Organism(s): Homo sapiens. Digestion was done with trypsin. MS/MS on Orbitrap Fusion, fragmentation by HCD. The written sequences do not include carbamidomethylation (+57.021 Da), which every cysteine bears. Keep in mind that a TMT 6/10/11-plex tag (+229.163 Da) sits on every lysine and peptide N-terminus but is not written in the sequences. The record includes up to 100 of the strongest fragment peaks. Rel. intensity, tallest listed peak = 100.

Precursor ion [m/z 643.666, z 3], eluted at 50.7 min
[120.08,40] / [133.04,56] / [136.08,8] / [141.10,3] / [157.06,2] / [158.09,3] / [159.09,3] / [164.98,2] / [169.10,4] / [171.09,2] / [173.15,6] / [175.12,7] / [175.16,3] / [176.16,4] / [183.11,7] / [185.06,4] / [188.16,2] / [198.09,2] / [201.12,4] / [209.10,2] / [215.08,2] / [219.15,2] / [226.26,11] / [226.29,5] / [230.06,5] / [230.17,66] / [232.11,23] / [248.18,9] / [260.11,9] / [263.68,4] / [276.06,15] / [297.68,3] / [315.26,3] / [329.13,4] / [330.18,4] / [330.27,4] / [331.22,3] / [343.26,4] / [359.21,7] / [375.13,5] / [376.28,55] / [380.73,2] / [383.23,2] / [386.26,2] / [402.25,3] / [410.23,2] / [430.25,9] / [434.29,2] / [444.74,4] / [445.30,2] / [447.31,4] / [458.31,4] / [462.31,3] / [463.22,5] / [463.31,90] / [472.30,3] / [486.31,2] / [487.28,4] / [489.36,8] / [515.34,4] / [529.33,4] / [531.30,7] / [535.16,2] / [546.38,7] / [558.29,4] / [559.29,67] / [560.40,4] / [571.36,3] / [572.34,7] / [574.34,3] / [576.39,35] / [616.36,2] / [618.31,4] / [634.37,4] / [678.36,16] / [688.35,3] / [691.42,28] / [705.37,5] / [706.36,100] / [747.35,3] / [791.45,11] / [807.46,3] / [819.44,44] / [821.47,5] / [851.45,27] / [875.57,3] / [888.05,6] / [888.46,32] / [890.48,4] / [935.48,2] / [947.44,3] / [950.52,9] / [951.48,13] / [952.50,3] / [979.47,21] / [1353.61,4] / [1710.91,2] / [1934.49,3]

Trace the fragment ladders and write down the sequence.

Charge 3+ and m/z 643.666 put the neutral mass of the precursor at 1927.976 Da.

y ions read from the C-terminal end; the starting point is water plus a proton (19.018):
y1 376.28: +357.26 = K(+229.16)
y2 463.31: +87.03 = S
y3 576.39: +113.08 = L/I
y4 691.42: +115.03 = D
y5 851.45: +160.03 = C(+57.02)
y6 950.52: +99.07 = V
How far from the last y ion to MH+? 978.46 = a gap (residues unknown)

b ions read from the N-terminal end; the starting point is a proton (1.007):
b1 359.21: +358.20 = E with the terminal +229.16
b2 430.25: +71.04 = A
b3 559.29: +129.04 = E
b4 706.36: +147.07 = F
b5 819.44: +113.08 = L/I
b6 979.47: +160.03 = C(+57.02)
b(n) 1353.61: +374.14 = a gap (residues unknown)
The whole peptide (MH+ - H2O) lies 557.36 above the last b ion, matching a gap (residues unknown)

matched_peptide = EAEFICVCDISK; calculated_mass = 1927.979 Da. The masses do not tell L from I, so that choice is not read from the ladders.

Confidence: 0.99
Fragment ions: 706.36 [b4], 463.31 [y2], 559.29 [b3], 230.17 [tag ion], 133.04 [imm. C(cam)], 376.28 [y1], 819.44 [b5], 120.08 [imm. F], 576.39 [y3], 691.42 [y4], 851.45 [y5], 232.11 [internal CV-28], 979.47 [b6], 678.36 [a4], 276.06 [internal CD], 951.48 [a6], 791.45 [a5], 430.25 [b2], 260.11 [internal CV], 950.52 [y6], 359.21 [b1], 183.11 [internal IS-18], 531.30 [a3], 375.13 [internal VCD], 201.12 [internal IS], 1353.61 [b9], 688.35 [b4-18], 331.22 [a1], 402.25 [a2], 445.30 [y2-18], 535.16 [internal CVCD]